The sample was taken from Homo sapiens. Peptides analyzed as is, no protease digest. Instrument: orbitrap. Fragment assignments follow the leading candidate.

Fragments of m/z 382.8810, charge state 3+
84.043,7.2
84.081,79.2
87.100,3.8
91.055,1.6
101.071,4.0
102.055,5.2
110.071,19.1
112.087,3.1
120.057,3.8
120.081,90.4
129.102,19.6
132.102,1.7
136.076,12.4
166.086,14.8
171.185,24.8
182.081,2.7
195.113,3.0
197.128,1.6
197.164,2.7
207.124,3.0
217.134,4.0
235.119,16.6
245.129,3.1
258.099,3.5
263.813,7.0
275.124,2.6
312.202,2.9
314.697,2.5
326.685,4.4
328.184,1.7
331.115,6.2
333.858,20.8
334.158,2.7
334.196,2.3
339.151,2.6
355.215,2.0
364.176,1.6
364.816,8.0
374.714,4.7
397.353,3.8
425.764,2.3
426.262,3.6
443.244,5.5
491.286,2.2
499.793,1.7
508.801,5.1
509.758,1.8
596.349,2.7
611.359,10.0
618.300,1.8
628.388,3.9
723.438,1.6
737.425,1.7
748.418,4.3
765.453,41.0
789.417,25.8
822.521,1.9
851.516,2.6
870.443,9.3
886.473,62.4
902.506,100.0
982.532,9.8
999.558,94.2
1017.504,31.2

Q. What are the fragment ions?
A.
| m/z | ion |
|---|---|
| 902.506 | y7 |
| 999.558 | y8 |
| 120.081 | immonium F |
| 765.453 | y6 |
| 333.858 | y8+++ |
| 110.071 | immonium H |
| 235.119 | internal PH |
| 611.359 | y5-NH3 |
| 982.532 | y8-NH3 |
| 443.244 | y7-NH3++ |
| 374.714 | y6-NH3++ |
| 748.418 | y6-NH3 |
| 217.134 | a2 |
| 628.388 | y5 |
| 112.087 | immonium R-NH3 |
| 245.129 | b2 |
| 207.124 | internal PH-CO |
| 275.124 | internal HH |
| 314.697 | y5++ |
| 132.102 | y1 |
| 364.176 | b3-H2O |

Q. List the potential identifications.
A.
1. FPHHPRRSL (confidence 0.99)